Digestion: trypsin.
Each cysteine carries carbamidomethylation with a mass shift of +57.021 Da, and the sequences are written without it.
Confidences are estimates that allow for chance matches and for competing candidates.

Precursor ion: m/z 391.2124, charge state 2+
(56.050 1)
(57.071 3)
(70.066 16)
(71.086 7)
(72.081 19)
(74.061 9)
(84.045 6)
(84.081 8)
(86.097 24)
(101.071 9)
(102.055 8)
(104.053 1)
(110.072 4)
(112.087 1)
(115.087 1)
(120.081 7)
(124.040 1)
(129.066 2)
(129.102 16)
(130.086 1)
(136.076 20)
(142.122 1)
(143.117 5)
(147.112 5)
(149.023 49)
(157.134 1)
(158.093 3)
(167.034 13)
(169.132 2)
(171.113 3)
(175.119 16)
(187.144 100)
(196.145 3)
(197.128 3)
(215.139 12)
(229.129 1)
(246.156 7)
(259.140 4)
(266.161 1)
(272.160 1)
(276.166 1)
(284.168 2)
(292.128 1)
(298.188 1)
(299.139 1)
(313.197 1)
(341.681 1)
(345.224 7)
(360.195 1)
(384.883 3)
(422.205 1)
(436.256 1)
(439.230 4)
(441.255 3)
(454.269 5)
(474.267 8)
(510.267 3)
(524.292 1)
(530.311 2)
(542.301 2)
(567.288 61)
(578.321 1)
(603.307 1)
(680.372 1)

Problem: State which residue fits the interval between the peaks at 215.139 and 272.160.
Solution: The difference is 57.021, which corresponds to glycine (G), residue mass 57.021.

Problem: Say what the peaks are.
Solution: {"74.06": "a(1)", "86.10": "Imm-L/I", "101.07": "internal GA-CO", "112.09": "Imm-R-NH3", "129.07": "internal GA", "136.08": "Imm-Y", "143.12": "internal LG-CO", "158.09": "y(1)-NH3", "171.11": "internal LG", "175.12": "y(1)", "187.14": "a(2)", "197.13": "b(2)-H2O", "215.14": "b(2)", "259.14": "y(2)-NH3", "272.16": "b(3)", "276.17": "y(2)", "292.13": "internal GAY", "422.21": "y(3)-NH3", "439.23": "y(3)", "510.27": "y(4)", "567.29": "y(5)", "680.37": "y(6)"}

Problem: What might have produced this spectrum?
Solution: TLGAYTR, probability 99%

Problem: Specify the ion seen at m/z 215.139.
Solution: m/z 215.139 is due to b(2), that is, the first 2 residues (TL), charge 1+.